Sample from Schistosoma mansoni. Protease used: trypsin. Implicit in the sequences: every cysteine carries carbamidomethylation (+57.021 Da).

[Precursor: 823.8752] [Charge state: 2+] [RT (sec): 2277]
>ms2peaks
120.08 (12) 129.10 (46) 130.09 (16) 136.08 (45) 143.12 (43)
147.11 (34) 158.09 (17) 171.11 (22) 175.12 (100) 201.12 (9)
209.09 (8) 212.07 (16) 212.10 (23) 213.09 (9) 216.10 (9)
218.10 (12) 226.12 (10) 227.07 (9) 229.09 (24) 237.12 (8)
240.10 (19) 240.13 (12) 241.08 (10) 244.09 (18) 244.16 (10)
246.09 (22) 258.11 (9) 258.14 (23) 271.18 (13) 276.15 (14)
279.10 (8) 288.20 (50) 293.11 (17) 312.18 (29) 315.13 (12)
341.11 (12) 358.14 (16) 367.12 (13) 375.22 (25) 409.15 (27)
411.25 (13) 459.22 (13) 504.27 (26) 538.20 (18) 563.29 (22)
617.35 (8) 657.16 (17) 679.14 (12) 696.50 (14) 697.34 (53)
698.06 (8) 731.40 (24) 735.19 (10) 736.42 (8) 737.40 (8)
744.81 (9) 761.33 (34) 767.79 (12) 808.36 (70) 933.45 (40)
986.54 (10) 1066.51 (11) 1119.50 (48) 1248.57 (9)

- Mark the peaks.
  [(129.10, "y1-H2O"), (130.09, "y1-NH3"), (143.12, "a2"), (147.11, "y1"), (171.11, "b2"), (258.14, "y2-H2O"), (276.15, "y2"), (358.14, "NNE internal"), (375.22, "y3"), (504.27, "y4"), (617.35, "y5"), (731.40, "y6"), (933.45, "y8"), (1119.50, "y10"), (1248.57, "y11")]

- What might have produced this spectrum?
  AVNNEGESDNLEVEK
How sure: 0.99
Next best: n/a

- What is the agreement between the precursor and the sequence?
  The error is -4.4 ppm relative to the theoretical m/z of 823.8788.

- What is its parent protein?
  non-specific serine/threonine protein kinase (A0A5K4ELN3), residues 1133 to 1147; the same sequence is also encoded elsewhere (other genes: 1).